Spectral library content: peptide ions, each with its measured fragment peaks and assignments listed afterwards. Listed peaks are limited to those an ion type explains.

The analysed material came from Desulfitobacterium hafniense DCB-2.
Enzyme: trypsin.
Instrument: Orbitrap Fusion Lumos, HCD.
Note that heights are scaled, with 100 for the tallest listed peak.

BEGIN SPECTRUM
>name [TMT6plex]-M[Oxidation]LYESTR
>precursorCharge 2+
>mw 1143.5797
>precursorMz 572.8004
"Peak m/z","Abundance %","ion"
"102.055","1","imm E"
"112.087","2","imm R-NH3"
"136.076","5","imm Y"
"158.093","7","y1-NH3"
"175.120","17","y1"
"230.171","13","tag ion"
"259.141","5","y2-NH3"
"276.168","3","y2"
"346.174","3","y3-NH3"
"363.200","11","y3"
"377.208","2","b1"
"426.294","7","b2-CH4SO"
"490.292","3","b2"
"492.244","2","y4"
"540.801","100","precursor-CH4SO++"
"589.358","10","b3-CH4SO"
"638.282","2","y5-NH3"
"653.356","2","b3"
"655.307","4","y5"
"718.401","14","b4-CH4SO"
"768.391","7","y6"
"805.432","7","b5-CH4SO"
"851.428","7","b5-H2O"
"906.484","1","b6-CH4SO"
END SPECTRUM
How sure: near certain, 99%